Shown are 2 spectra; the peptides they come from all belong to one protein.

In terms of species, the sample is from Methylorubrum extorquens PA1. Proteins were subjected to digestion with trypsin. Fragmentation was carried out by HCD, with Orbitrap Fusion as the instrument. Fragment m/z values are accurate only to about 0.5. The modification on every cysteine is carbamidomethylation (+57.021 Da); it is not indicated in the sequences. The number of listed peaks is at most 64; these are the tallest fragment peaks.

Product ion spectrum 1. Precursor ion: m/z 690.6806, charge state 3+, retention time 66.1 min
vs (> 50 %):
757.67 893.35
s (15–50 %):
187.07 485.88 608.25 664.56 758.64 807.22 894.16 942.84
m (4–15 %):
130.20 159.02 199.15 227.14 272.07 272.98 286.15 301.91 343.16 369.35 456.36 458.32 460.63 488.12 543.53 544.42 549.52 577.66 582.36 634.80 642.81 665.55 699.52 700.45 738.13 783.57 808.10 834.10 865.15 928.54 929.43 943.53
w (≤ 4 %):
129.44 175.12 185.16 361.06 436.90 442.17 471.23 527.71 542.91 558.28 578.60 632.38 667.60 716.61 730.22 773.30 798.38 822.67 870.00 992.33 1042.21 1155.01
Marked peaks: 175.12 y_1 | 485.88 y_9++ | 543.53 y_10++ | 608.25 y_11++ | 664.56 y_12++ | 807.22 y_14++ | 893.35 y_16++ | 942.84 y_17++ | 187.07 b_2 | 343.16 b_4 | 458.32 b_5 | 471.23 y_4-NH3 | 757.67 y_13++ or y_7 | 159.02 immonium W
Proposed sequence: DAVGDVWIEDGRVVAPSER - 99%

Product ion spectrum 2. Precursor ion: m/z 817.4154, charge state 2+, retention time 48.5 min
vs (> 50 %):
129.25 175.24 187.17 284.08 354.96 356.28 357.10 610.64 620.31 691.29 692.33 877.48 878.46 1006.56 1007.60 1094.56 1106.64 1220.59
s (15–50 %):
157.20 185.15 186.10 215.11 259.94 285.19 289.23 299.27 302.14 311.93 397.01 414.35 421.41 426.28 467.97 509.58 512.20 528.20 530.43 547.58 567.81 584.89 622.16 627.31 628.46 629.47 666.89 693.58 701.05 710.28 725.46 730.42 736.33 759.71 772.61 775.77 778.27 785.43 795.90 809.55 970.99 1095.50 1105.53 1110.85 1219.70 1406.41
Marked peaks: 175.24 y_1 | 620.31 y_5 | 691.29 y_6 | 877.48 y_8 | 1006.56 y_9 | 1105.53 y_10 | 1219.70 y_11 | 666.89 y_12++ | 710.28 y_13++ | 215.11 b_2 | 302.14 b_3 | 730.42 b_14++ | 157.20 y_1-H2O | 187.17 a_2 | 1007.60 y_9 13C
Proposed sequence: TLSLNVEADAGMEKR - 99%

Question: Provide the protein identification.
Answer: Formylmethanofuran dehydrogenase subunit A (Mext_1826, A0ABF7PFH0).

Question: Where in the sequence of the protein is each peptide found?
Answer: DAVGDVWIEDGRVVAPSER (18-36), TLSLNVEADAGMEKR (497-511).

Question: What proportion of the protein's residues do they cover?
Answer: The peptides cover 34 of the 548 residues, i.e. 6%.